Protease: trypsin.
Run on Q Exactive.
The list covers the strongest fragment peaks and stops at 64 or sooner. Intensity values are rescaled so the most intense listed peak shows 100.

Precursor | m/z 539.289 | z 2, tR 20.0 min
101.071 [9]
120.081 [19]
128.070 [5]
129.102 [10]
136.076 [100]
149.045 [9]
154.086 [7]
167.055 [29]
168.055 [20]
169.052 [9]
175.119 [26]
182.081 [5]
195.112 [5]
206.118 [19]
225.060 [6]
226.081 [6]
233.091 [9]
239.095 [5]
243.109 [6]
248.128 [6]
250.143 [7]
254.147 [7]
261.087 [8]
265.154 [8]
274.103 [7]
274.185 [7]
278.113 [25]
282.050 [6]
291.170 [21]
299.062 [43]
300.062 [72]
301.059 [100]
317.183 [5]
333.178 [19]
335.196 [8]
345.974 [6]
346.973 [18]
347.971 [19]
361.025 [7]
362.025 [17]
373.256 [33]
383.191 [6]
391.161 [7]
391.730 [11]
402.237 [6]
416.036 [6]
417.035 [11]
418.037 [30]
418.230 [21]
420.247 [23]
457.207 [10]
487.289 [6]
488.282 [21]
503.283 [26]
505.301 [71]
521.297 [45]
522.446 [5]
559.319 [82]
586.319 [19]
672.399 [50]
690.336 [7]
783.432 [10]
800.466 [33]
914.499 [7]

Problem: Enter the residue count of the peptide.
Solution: It contains 9 residues.

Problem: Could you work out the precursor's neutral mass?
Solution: Evaluating 2 × (m/z − 1.00728) gives 1076.563 Da.

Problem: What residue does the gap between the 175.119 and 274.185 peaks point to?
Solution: With a residue mass of 99.068, valine (V) matches the gap of 99.066.

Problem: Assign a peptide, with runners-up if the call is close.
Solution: YNQIADVVR 99%

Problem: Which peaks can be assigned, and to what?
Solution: 101.071 (imm(Q)) | 136.076 (imm(Y)) | 175.119 (y1+) | 261.087 (b2-NH3+) | 274.185 (y2+) | 278.113 (b2+) | 373.256 (y3+) | 391.730 (y7-H2O++) | 488.282 (y4+) | 559.319 (y5+) | 672.399 (y6+) | 783.432 (y7-NH3+) | 800.466 (y7+) | 914.499 (y8+)